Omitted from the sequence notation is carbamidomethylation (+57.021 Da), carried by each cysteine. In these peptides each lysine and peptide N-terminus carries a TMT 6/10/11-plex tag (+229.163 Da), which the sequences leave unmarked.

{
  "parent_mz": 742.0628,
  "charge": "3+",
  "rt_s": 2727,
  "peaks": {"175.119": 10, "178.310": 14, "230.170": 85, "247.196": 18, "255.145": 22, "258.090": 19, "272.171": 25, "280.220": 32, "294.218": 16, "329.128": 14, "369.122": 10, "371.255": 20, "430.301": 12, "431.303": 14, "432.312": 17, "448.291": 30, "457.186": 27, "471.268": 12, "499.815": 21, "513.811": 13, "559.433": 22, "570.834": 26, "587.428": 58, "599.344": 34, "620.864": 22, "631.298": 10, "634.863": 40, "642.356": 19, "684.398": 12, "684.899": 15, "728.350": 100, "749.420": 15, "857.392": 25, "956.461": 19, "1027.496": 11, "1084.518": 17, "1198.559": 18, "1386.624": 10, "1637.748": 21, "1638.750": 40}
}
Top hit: KPGPGMNGAVEPCAQPR
Confidence: almost certain
Formula: C89[13C]8H160N26[15N]2O27S2; Calculated mass: 2223.1658 Da; Precursor mass error: +0.3 ppm; Explained intensity: 80%; Source protein: Na(+)/H(+) exchange regulatory cofactor NHE-RF3 (Pdzk1, Q9JIL4)
What each peak is: 175.12 -> y1; 230.17 -> intact tag; 255.15 -> y2-NH3; 258.09 -> int. PC; 272.17 -> y2; 294.22 -> b1^2+; 329.13 -> int. PCA; 371.26 -> b3^2+; 448.29 -> b5^2+; 457.19 -> int. PCAQ; 471.27 -> y4; 513.81 -> b6^2+; 559.43 -> a1; 570.83 -> b7^2+; 587.43 -> b1; 599.34 -> b8^2+; 631.30 -> y5; 634.86 -> b9^2+; 684.40 -> b10^2+; 684.90 -> b10^2+ 13C; 728.35 -> y6; 857.39 -> y7; 956.46 -> y8; 1027.50 -> y9; 1084.52 -> y10; 1198.56 -> y11; 1386.62 -> y13; 1637.75 -> y16; 1638.75 -> y16 13C

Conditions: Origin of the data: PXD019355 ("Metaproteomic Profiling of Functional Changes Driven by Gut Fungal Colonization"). The sample under study is from Mus musculus. The proteins underwent trypsin digestion. The measurements used Orbitrap Fusion Lumos as the mass spectrometer and HCD for fragmentation.